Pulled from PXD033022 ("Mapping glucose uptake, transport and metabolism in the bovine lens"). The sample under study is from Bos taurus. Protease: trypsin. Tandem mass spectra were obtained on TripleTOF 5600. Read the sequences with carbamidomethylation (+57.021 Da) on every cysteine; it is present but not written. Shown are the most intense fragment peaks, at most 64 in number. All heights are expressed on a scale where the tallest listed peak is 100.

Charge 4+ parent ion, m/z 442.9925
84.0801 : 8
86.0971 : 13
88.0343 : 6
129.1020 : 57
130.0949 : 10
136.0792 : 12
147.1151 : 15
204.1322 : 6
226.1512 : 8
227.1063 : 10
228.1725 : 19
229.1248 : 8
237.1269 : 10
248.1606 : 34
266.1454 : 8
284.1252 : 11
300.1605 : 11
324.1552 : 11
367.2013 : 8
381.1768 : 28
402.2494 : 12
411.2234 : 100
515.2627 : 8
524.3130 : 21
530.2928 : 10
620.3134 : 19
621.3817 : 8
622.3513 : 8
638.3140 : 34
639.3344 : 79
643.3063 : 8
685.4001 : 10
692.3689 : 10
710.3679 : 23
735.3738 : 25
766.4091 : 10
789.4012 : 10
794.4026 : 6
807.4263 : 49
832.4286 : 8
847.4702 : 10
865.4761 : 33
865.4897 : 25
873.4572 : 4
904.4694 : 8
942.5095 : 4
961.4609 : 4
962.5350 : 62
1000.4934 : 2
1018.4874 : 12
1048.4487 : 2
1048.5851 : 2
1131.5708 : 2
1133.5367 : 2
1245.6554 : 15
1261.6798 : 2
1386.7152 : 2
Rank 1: VKGPKEPEPPADLYTK [secure, 99%]
Modifications: none
Molecular formula: C81H129N19O25
Calculated monoisotopic mass: 1767.9407 Da
Precursor mass error: +0.1 ppm
Observed mass: 1767.941 Da
Order not fixed by the main ion series: V1-K2, G3-E8
Assignments:
- 84.0801: imm. K-NH3
- 86.0971: imm. L/I
- 129.1020: y1-H2O
- 147.1151: y1
- 228.1725: b2
- 248.1606: y2
- 284.1252: int(PAD)
- 324.1552: int(PEP)
- 381.1768: int(PPAD)
- 411.2234: y3
- 524.3130: y4
- 530.2928: b10^2
- 621.3817: b6-H2O
- 622.3513: b6-NH3
- 639.3344: y5
- 692.3689: y6-H2O
- 710.3679: y6
- 789.4012: y7-H2O
- 807.4263: y7
- 847.4702: b8-H2O
- 865.4761: b8
- 904.4694: y8
- 962.5350: b9
- 1245.6554: b12